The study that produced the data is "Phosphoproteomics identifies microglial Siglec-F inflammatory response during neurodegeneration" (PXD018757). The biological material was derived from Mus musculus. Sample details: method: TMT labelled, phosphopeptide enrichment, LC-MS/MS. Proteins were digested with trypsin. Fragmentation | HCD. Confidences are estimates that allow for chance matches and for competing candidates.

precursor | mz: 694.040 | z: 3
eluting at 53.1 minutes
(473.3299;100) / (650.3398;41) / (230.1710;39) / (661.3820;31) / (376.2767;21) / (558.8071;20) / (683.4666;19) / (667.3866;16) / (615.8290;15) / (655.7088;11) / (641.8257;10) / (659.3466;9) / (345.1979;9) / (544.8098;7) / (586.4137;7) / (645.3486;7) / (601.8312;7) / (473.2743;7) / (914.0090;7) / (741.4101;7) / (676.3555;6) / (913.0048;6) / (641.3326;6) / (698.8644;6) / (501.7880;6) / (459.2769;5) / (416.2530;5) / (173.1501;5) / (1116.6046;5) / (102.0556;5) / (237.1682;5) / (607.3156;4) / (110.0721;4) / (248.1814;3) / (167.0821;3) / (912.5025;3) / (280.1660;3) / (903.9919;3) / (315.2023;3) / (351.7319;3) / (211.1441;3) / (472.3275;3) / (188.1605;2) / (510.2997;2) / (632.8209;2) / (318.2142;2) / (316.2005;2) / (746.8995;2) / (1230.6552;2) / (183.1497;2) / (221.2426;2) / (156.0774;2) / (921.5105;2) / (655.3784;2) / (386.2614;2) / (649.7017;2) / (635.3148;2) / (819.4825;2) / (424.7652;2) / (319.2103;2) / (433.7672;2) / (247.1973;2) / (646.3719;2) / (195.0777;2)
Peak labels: 102.0556: immonium E | 183.1497: internal PL-28 | 211.1441: internal PL | 230.1710: whole tag | 237.1682: y2^2 | 345.1979: b1 | 351.7319: b2^2 | 376.2767: y1 | 416.2530: b3^2 | 433.7672: y6-98^2 | 473.2743: b4^2 | 473.3299: y2 | 501.7880: b5^2 | 558.8071: b6^2 | 586.4137: y3 | 607.3156: b7-17^2 | 615.8290: b7^2 | 650.3398: b8-98^2 | 661.3820: p-98^3 | 683.4666: y4 | 698.8644: b9-98^2 | 1116.6046: b6 | 1230.6552: b7
What it could be:
* [TMT6plex]-DK[TMT6plex]ENGNNS[Phospho]PLPK[TMT6plex]	near certain
Mods: a TMT 6/10/11-plex tag on the N-terminus, a TMT 6/10/11-plex tag on K2, phosphorylation on S8 and a TMT 6/10/11-plex tag on K12; Chemical formula: C78[13C]12H150N20[15N]3O30P; Calculated mass: 2079.0970 Da; Backbone bonds with an ion: 11 of 11; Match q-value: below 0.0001; Taxon: Mus musculus; Observed mass: 2079.098 Da; Order not fixed by the main ion series: none